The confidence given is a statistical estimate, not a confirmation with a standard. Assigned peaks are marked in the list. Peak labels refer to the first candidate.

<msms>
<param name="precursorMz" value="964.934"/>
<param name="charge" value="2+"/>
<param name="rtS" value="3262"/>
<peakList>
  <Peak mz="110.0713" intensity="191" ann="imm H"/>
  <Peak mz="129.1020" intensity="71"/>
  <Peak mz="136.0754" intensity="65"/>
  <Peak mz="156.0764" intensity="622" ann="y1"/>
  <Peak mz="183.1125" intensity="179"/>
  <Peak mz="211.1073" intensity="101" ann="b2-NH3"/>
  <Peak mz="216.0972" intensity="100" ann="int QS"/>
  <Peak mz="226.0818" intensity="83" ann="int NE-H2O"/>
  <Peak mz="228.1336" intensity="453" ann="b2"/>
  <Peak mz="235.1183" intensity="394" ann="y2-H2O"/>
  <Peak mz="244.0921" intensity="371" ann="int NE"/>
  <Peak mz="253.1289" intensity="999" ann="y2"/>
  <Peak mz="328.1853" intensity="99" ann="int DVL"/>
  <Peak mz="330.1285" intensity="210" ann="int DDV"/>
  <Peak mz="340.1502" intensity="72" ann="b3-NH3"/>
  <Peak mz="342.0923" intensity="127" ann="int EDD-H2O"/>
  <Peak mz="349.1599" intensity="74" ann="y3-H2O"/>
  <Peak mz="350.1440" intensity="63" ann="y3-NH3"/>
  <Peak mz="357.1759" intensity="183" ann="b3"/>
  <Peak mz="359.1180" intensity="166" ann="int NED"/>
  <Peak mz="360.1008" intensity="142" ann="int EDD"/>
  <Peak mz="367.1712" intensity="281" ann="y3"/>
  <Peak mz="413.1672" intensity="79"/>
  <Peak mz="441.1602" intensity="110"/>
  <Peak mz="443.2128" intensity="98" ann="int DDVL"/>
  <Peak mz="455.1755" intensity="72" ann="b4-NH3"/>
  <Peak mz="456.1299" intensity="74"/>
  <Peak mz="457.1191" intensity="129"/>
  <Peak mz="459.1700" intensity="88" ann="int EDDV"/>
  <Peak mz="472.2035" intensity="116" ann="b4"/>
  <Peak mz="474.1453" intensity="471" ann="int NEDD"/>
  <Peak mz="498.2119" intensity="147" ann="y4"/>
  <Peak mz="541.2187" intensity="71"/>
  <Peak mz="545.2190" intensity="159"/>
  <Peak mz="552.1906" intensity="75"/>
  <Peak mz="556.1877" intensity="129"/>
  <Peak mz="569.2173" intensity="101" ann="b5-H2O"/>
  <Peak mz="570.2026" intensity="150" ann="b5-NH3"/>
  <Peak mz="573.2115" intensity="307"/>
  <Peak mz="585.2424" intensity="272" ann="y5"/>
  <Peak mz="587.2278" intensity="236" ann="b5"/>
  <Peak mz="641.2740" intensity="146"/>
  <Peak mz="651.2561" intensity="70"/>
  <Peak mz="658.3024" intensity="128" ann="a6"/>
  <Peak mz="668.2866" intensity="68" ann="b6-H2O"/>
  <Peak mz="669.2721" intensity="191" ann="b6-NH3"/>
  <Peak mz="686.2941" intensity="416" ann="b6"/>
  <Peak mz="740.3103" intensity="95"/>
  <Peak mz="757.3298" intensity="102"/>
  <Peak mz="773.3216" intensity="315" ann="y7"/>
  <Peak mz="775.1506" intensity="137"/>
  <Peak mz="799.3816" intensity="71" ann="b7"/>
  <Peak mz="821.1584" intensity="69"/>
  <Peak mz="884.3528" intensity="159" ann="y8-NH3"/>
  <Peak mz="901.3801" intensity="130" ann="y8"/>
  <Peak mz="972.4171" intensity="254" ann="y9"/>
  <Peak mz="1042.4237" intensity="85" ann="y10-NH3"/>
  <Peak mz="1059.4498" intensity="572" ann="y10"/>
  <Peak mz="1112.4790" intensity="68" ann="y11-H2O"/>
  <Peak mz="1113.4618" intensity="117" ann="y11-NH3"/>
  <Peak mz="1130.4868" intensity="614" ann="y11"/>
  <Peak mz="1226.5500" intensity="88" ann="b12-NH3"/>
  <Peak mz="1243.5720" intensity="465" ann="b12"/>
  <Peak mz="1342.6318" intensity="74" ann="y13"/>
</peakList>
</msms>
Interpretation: INEDDVLASAQSTSMNPH
P(correct): 0.99
Elemental formula: C78H125N23O32S
Intensity explained: 83%
Cleavages seen: 16 of 17
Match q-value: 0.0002
Cleavage: one end was not made by the enzyme
Residues whose order the peaks leave open: I1-N2

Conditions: Sample: Drosophila melanogaster. The proteins were cleaved with trypsin. Instrument: Q Exactive, HCD.